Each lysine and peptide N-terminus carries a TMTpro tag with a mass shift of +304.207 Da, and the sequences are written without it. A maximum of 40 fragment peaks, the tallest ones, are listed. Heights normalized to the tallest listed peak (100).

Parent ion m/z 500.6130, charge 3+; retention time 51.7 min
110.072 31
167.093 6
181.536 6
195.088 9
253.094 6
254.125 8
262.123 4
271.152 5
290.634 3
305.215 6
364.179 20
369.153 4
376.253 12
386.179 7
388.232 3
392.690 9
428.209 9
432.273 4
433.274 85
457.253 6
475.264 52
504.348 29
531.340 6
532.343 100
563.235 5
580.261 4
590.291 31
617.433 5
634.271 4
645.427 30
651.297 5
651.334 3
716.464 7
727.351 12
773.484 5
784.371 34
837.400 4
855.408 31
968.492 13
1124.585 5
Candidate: AGVLAGHDNRVS, 99%
Theoretical neutral mass: 1498.8177 Da | Explained intensity: 90% | Backbone bonds with an ion: 8 of 11 | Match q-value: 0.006 | Precursor neutral mass: 1498.817 Da | Termini: one end was not made by the enzyme
Fragment ions:
- b3, 532.343
- b2, 433.274
- y4, 475.264
- y7, 784.371
- y8, 855.408
- H immonium, 110.072
- y5, 590.291
- b4, 645.427
- a3, 504.348
- y6++, 364.179
- y9, 968.492
- b1, 376.253
- y6, 727.351
- y7++, 392.690
- y8++, 428.209
- internal GH, 195.088
- b5, 716.464
- internal DNR, 386.179
- internal GH-CO, 167.093
- y4-H2O, 457.253
- intact tag, 305.215
- internal HD, 253.094
- b6, 773.484
- internal NR, 271.152
- a4, 617.433
- y11, 1124.585
- y8-H2O, 837.400

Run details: The sample originates from Mus musculus. The sample: strain: Ts65Dn x B6C3F1 offspring; material: cerebral cortex synaptic fraction; extract: Triton-insoluble synaptic fraction. The sample was digested using trypsin. Spectra were acquired on Orbitrap Fusion.